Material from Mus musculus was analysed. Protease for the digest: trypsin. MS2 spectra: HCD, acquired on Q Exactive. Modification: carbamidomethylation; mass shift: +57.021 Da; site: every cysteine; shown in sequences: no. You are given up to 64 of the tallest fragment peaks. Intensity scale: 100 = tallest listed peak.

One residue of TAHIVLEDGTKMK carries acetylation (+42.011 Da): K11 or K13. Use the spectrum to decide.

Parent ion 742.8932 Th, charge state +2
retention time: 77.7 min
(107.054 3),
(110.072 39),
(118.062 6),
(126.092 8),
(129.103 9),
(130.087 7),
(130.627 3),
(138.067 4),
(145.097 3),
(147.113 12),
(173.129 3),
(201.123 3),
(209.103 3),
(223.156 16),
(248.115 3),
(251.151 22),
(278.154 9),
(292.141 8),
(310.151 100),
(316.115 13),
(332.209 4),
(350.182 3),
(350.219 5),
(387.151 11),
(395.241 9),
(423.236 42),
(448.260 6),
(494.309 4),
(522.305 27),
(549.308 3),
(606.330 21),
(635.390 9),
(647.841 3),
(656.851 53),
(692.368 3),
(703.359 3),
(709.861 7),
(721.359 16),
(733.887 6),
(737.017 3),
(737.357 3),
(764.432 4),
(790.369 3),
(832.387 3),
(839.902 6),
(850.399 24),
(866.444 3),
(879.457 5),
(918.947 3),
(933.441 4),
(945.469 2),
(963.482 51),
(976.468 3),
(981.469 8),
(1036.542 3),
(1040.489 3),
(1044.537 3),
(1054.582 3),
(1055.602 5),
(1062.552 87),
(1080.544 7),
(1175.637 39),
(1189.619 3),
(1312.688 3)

A modification at K11 accounts for y1+ at 147.113 and y2+ at 278.154, whereas one at K13 does not. Assigned site K11: TAHIVLEDGTK(ac)MK.

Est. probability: 90%
Fragment assignments: 310.151 b3+; 1062.552 y9+; 656.851 y11++; 963.482 y8+; 423.236 b4+; 110.072 H immonium; 1175.637 y10+; 522.305 b5+; 850.399 y7+; 251.151 int. HI; 606.330 y5+; 223.156 int. HI-CO; 721.359 y6+; 147.113 y1+; 395.241 a4+; 635.390 b6+; 278.154 y2+; 129.103 y1-H2O+; 126.092 K(ac)-NH3 immonium; 292.141 b3-H2O+; 130.087 y1-NH3+; 733.887 precursor-H2O++; 448.260 y3+; 350.219 int. HIV; 879.457 b8+; 764.432 b7+; 494.309 a5+; 692.368 y12++; 549.308 y4+; 145.097 a2+; 1044.537 y9-H2O+; 832.387 y7-H2O+; 209.103 int. AH; 1312.688 y11+; 647.841 y11-H2O++; 1189.619 b11-H2O+; 945.469 y8-H2O+